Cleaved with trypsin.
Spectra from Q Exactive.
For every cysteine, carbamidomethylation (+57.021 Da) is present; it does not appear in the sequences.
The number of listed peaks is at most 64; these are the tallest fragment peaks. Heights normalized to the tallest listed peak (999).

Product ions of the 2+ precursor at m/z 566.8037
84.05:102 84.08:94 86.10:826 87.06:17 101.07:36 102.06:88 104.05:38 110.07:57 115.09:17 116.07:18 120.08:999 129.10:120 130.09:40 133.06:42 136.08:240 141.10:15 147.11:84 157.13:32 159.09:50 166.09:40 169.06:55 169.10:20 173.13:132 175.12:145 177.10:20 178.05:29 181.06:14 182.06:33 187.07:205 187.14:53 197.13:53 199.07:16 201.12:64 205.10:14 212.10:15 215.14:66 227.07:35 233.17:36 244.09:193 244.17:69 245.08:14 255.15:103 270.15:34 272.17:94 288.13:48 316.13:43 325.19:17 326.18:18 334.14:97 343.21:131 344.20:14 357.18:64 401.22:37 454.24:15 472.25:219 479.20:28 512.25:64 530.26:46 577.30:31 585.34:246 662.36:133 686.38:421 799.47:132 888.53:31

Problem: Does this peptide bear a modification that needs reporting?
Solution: No, none to report.

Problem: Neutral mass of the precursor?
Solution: 1131.593 Da, which is the difference m/z − 1.00728 multiplied by 2.

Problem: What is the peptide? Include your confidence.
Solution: EGFLTIEAPR (0.99)

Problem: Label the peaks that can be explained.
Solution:
m/z 84.05: immonium E-H2O
m/z 86.10: immonium L/I
m/z 102.06: a1
m/z 120.08: immonium F
m/z 141.10: internal-AP-CO
m/z 169.06: b2-H2O
m/z 169.10: internal-AP
m/z 175.12: y1
m/z 177.10: internal-GF-CO
m/z 187.07: b2
m/z 187.14: internal-LT-CO
m/z 197.13: internal-LT-H2O
m/z 205.10: internal-GF
m/z 215.14: internal-LT
m/z 255.15: y2-NH3
m/z 272.17: y2
m/z 316.13: b3-H2O
m/z 326.18: y3-NH3
m/z 334.14: b3
m/z 343.21: y3
m/z 454.24: y4-H2O
m/z 472.25: y4
m/z 530.26: b5-H2O
m/z 585.34: y5
m/z 686.38: y6
m/z 799.47: y7

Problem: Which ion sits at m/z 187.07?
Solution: Peak m/z 187.07 -> b2: the first 2 residues (EG), charge 1+.